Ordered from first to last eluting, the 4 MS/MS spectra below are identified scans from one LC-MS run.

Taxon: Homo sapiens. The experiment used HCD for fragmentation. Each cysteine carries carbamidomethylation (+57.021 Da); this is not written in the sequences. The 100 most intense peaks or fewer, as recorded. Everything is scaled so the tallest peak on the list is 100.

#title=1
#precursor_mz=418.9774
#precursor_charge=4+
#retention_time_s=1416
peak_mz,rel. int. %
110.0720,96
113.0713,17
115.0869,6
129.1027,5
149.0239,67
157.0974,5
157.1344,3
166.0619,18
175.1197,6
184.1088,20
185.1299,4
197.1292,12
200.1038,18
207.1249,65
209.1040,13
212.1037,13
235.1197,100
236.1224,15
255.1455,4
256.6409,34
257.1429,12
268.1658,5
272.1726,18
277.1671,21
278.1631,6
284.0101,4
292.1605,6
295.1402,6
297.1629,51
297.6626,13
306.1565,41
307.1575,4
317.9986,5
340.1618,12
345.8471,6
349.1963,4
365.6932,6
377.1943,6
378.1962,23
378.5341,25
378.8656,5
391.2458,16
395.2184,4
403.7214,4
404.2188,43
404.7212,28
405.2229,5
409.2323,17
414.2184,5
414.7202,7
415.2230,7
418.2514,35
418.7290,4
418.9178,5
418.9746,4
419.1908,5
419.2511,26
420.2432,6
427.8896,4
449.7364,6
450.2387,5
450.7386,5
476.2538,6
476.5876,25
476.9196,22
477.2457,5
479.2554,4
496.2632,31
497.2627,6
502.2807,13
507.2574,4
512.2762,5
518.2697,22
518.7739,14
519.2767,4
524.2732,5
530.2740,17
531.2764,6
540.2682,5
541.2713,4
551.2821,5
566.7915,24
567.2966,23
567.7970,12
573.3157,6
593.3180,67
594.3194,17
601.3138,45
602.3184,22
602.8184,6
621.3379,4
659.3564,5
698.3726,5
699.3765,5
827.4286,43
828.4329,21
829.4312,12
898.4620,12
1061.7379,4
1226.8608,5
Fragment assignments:
* 175.1197 = y1
* 272.1726 = y2
* 409.2323 = y3
* 496.2632 = y4
* 593.3180 = y5
* 297.1629 = y5 2+
* 365.6932 = y6 2+
* 827.4286 = y7
* 414.2184 = y7 2+
* 898.4620 = y8
* 449.7364 = y8 2+
* 518.2697 = y9 2+
* 345.8471 = y9 3+
* 566.7915 = y10 2+
* 378.1962 = y10 3+
* 255.1455 = y2-NH3
* 340.1618 = b3-NH3
* 621.3379 = b6-NH3
* 414.7202 = p-NH3 4+
* 418.9746 = p 4+
* 306.1565 = APH internal
* 377.1943 = APHA internal
* 540.2682 = PHAPH internal
* 110.0720 = immonium H
* 297.6626 = y5 2+ isotope
* 307.1575 = APH internal isotope
* 378.5341 = y10 3+ isotope
* 378.8656 = y10 3+ 2nd isotope
* 450.2387 = y8 2+ isotope
* 450.7386 = y8 2+ 2nd isotope
* 497.2627 = y4 isotope
* 518.7739 = y9 2+ isotope
* 519.2767 = y9 2+ 2nd isotope
* 567.2966 = y10 2+ isotope
* 567.7970 = y10 2+ 2nd isotope
* 594.3194 = y5 isotope
* 828.4329 = y7 isotope
* 829.4312 = y7 2nd isotope
Top candidate: RAQ[Deamidated]LAPHAPHPSHPR
Est. probability: 95%
Modified residues: deamidation on Q3 | Precursor error: +5.9 ppm | Taxon: Homo sapiens

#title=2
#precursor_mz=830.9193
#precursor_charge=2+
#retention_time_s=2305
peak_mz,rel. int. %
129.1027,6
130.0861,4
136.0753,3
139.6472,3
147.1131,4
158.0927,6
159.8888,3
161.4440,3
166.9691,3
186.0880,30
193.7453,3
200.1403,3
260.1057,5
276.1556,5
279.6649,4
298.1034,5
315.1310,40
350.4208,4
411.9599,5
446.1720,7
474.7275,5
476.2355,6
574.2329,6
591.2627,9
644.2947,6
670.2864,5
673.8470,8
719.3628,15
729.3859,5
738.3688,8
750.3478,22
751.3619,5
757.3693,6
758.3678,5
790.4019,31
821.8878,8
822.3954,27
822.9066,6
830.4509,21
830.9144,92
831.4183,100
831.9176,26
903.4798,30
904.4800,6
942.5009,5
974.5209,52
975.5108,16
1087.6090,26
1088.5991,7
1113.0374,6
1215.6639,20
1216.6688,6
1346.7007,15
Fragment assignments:
* 147.1131 = y1
* 276.1556 = y2
* 476.2355 = y4
* 591.2627 = y5
* 719.3628 = y6
* 790.4019 = y7
* 903.4798 = y8
* 974.5209 = y9
* 1087.6090 = y10
* 1215.6639 = y11
* 1346.7007 = y12
* 673.8470 = y12 2+
* 738.3688 = y13 2+
* 186.0880 = b2
* 315.1310 = b3
* 446.1720 = b4
* 574.2329 = b5
* 129.1027 = y1-H2O
* 130.0861 = y1-NH3
* 298.1034 = b3-NH3
* 670.2864 = b6-NH3
* 158.0927 = a2
* 822.3954 = p-NH3 2+
* 830.9144 = p 2+
* 200.1403 = AK internal
* 260.1057 = MQ internal
* 831.4183 = p 2+ isotope
* 831.9176 = p 2+ 2nd isotope
* 904.4800 = y8 isotope
* 1216.6688 = y11 isotope
Top candidate: NAEMQLAIAKDEAEK
Est. probability: 99%
Modified residues: none | Precursor error: +6.2 ppm | Taxon: Homo sapiens

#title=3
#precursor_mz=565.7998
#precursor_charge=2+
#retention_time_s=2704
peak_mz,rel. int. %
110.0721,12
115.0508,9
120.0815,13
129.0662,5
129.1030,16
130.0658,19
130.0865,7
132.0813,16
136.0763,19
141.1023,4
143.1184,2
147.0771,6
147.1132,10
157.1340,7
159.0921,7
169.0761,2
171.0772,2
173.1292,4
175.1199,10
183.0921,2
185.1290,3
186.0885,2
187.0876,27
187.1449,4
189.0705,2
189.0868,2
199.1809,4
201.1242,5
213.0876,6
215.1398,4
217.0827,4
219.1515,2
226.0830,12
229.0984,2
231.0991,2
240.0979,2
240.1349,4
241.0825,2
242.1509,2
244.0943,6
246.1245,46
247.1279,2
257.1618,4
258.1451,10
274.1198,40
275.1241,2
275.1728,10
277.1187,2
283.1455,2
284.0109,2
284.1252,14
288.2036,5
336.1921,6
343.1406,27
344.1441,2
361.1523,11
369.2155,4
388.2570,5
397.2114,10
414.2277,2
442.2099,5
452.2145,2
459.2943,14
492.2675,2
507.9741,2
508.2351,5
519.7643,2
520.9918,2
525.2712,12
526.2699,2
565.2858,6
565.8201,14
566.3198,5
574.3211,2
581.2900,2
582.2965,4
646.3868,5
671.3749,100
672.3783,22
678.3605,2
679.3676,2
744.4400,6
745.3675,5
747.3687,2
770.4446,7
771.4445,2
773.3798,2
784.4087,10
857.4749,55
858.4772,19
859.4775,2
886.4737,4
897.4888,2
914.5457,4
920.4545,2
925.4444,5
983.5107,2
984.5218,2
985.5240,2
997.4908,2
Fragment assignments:
* 147.1132 = y1
* 275.1728 = y2
* 388.2570 = y3
* 459.2943 = y4
* 574.3211 = y5
* 671.3749 = y6
* 336.1921 = y6 2+
* 770.4446 = y7
* 857.4749 = y8
* 274.1198 = b2
* 361.1523 = b3
* 129.1030 = y1-H2O
* 130.0865 = y1-NH3
* 257.1618 = y2-H2O
* 258.1451 = y2-NH3
* 343.1406 = b3-H2O
* 442.2099 = b4-H2O
* 246.1245 = a2
* 157.1340 = AL-CO internal
* 185.1290 = AL internal
* 213.0876 = PD internal
* 242.1509 = LQ internal
* 284.1252 = PDA internal
* 397.2114 = PDAL internal
* 525.2712 = PDALQ internal
* 159.0921 = immonium W
* 247.1279 = a2 isotope
* 275.1241 = b2 isotope
* 344.1441 = b3-H2O isotope
* 526.2699 = PDALQ internal isotope
* 672.3783 = y6 isotope
* 771.4445 = y7 isotope
* 858.4772 = y8 isotope
* 859.4775 = y8 2nd isotope
Top candidate: SWSVPDALQK
Est. probability: 99%
Modified residues: none | Precursor error: +7.3 ppm | Taxon: Homo sapiens

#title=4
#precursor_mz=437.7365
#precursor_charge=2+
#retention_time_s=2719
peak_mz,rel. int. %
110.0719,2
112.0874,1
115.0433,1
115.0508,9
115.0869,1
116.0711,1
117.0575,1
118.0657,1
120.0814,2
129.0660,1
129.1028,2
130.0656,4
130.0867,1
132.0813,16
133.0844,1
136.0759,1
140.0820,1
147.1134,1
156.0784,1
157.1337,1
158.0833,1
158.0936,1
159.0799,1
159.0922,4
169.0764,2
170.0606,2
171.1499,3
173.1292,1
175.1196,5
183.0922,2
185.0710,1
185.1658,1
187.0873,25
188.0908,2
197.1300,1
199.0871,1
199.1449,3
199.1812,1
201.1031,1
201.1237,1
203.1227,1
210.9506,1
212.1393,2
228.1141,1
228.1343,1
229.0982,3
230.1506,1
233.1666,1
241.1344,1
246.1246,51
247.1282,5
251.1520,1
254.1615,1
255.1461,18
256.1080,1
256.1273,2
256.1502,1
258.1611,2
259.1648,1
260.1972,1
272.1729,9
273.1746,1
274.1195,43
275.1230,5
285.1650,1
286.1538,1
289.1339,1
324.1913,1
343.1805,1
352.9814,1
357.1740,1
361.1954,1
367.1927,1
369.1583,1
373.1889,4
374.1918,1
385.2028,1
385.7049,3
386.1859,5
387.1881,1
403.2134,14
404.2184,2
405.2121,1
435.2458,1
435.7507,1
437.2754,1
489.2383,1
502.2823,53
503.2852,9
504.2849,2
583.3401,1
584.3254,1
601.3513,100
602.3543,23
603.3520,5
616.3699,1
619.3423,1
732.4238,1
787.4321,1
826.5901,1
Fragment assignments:
* 175.1196 = y1
* 272.1729 = y2
* 403.2134 = y3
* 502.2823 = y4
* 601.3513 = y5
* 787.4321 = y6
* 274.1195 = b2
* 373.1889 = b3
* 158.0936 = y1-NH3
* 254.1615 = y2-H2O
* 255.1461 = y2-NH3
* 385.2028 = y3-H2O
* 386.1859 = y3-NH3
* 584.3254 = y5-NH3
* 385.7049 = y6-NH3 2+
* 256.1080 = b2-H2O
* 246.1246 = a2
* 171.1499 = VV-CO internal
* 199.1449 = VV internal
* 258.1611 = WV-CO internal
* 286.1538 = WV internal
* 112.0874 = immonium R-NH3
* 159.0922 = immonium W
* 247.1282 = a2 isotope
* 256.1502 = y2-NH3 isotope
* 259.1648 = WV-CO internal isotope
* 273.1746 = y2 isotope
* 275.1230 = b2 isotope
* 374.1918 = b3 isotope
* 387.1881 = y3-NH3 isotope
* 404.2184 = y3 isotope
* 503.2852 = y4 isotope
* 504.2849 = y4 2nd isotope
* 602.3543 = y5 isotope
* 603.3520 = y5 2nd isotope
Top candidate: SWVVMPR
Est. probability: 99%
Modified residues: none | Precursor error: +6.1 ppm | Taxon: Homo sapiens